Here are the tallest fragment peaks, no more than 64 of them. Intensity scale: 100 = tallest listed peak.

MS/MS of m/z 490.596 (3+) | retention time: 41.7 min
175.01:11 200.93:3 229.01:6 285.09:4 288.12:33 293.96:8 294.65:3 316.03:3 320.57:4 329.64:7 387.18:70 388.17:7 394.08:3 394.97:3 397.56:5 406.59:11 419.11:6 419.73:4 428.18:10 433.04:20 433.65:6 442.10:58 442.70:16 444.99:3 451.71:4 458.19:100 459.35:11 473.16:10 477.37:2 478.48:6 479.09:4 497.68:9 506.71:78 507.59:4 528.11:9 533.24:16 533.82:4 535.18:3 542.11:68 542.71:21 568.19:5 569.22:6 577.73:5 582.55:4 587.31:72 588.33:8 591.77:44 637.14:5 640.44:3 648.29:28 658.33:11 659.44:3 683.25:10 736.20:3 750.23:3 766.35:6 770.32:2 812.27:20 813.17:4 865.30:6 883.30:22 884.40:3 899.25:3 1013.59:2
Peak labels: y1 175.01, b2 285.09, y2 288.12, y6 2+ 329.64, y3 387.18, y3 isotope 388.17, y7 2+ 394.08, b7 2+ 406.59, b8-H2O 2+ 433.04, b8 2+ 442.10, y8 2+ 451.71, y4 458.19, y4 isotope 459.35, b9-H2O 2+ 497.68, b9 2+ 506.71, b10-H2O 2+ 533.24, b10 2+ 542.11, b5 568.19, y5-H2O 569.22, y5 587.31, y5 isotope 588.33, b11 2+ 591.77, b12 2+ 648.29, y6 658.33, y6 isotope 659.44, b6 683.25, y7-NH3 770.32, b7 812.27, b7 isotope 813.17, b8-H2O 865.30, b8 883.30
Likeliest peptide: FHGLLDEAEAVLR
Certainty: 99%
Intensity explained: 81%
Bond coverage: 9 of 12
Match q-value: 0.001
Source protein: Serine--tRNA ligase (serS, Q9HNJ8)
Residues: 309-321
Taxon: Halobacterium salinarum
Residues whose order the peaks leave open: F1-H2, G3-L5

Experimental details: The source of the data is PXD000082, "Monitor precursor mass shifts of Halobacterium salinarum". Organisms in this study: Halobacterium salinarum and Homo sapiens. Sample details: strain: NRC-1; material: gas vesicle-depleted cell lysate; medium: complex Halobacterium medium with trace metals (CM+). Protein digestion was performed with trypsin. The fragmentation method was CID, and the measurements were made on LTQ Orbitrap. Low-resolution MS/MS; allow 0.5 m/z on fragment masses.